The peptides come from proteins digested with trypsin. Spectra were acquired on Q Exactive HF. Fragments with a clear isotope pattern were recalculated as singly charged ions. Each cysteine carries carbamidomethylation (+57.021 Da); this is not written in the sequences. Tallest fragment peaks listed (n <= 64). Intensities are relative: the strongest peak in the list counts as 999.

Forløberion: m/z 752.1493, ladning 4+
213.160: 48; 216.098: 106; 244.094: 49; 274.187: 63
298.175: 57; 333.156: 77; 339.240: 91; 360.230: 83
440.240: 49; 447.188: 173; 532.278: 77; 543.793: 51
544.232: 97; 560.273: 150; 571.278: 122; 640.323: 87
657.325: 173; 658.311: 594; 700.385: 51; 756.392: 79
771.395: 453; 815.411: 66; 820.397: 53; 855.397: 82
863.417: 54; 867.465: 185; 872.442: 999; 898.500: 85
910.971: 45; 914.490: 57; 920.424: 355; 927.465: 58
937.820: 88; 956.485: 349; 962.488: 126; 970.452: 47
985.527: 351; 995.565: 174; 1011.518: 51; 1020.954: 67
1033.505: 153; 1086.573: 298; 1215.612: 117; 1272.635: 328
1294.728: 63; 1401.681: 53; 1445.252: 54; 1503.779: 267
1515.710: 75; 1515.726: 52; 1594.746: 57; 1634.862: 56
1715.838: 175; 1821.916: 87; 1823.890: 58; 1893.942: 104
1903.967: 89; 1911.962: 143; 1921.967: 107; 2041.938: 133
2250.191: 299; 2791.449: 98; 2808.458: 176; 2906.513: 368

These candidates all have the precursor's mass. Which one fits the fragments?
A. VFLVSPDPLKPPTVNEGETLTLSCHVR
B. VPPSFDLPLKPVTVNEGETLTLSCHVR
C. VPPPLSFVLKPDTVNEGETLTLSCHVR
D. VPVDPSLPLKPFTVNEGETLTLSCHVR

VPPSFDLPLKPVTVNEGETLTLSCHVR, option B.

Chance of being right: 99%
What each peak is: 216.10 NE-CO internal, 244.09 NE internal, 274.19 y2, 298.18 PVT internal, 339.24 PLK internal, 447.19 PSFD internal, 543.79 y9(2+), 560.27 PSFDL internal, 571.28 y4, 657.33 PPSFDL internal, 658.31 y5, 756.39 b7, 771.40 y6, 872.44 y7, 956.49 y17(2+), 985.53 y8, 1011.52 y18-H2O(2+), 1086.57 y9, 1215.61 y10, 1272.64 y11, 1401.68 y12, 1445.25 y26-NH3(2+), 1515.73 y13, 1715.84 y15, 1893.94 y17-H2O, 1911.96 y17, 2250.19 y20, 2791.45 y25-H2O, 2906.51 y26